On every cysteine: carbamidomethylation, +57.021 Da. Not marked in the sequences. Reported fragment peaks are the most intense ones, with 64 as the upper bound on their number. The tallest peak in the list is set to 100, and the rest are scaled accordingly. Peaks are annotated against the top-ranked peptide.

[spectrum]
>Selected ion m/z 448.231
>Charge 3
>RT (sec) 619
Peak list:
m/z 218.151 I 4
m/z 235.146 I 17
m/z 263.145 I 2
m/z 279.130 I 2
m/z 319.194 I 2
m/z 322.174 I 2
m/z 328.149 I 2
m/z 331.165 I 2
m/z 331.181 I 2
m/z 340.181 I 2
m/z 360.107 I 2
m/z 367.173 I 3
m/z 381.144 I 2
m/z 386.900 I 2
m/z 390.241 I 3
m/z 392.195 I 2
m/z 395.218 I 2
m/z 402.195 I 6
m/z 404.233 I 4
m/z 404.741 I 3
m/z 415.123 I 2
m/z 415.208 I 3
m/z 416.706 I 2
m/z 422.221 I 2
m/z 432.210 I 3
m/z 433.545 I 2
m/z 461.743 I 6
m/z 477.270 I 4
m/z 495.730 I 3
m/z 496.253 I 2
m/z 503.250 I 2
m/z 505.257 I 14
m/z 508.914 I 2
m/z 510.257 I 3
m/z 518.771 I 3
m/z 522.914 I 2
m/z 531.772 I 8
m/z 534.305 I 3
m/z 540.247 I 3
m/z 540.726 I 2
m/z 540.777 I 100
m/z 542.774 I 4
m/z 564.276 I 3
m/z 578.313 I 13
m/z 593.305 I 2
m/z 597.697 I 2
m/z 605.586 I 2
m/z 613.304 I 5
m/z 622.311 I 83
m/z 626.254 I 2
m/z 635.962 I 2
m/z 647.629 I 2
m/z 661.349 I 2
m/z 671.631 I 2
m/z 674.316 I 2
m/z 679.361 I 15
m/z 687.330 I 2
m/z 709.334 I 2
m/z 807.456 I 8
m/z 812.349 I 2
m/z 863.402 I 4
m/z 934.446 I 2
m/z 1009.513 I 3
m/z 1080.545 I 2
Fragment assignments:
| m/z | ion |
|---|---|
| 218.151 | y2 +AK |
| 319.194 | y3 +T |
| 390.241 | y4 +A |
| 477.270 | y5 +S |
| 578.313 | y6 +T |
| 679.361 | y7 +T |
| 340.181 | y7^2 |
| 807.456 | y8 +K |
| 404.233 | y8^2 |
| 461.743 | y9^2 +D |
| 1009.513 | y10 +S |
| 505.257 | y10^2 |
| 1080.545 | y11 +A |
| 540.777 | y11^2 |
| 622.311 | y12^2 +Y |
| 415.208 | y12^3 |
| 661.349 | y7-H2O |
| 331.181 | y7-H2O^2 |
| 496.253 | y10-H2O^2 |
| 531.772 | y11-H2O^2 |
| 613.304 | y12-H2O^2 |
| 235.146 | a2 |
| 402.195 | internal-ASDK |
| 432.210 | internal-SDKT |
First choice: VYASDKTTSATAK
Confidence in the match: firm, 99%
Modifications: none; Chemical formula: C57H95N15O22; Matched intensity: 78%; Protein: Alpha-D-xyloside xylohydrolase (SAMN02927916_1097, A0ABY0LD85); Residues: 747-759; Neutral mass: 1341.671 Da; Residues the ladder does not order: A12-K13

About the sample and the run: The sample comes from Flavobacterium sp. F52. Recorded for this sample: strain: DSM2064 (UW101); material: whole cells; medium: minimal A medium with xyloglucan. The proteins had been digested by trypsin. Instrument used: Orbitrap Fusion.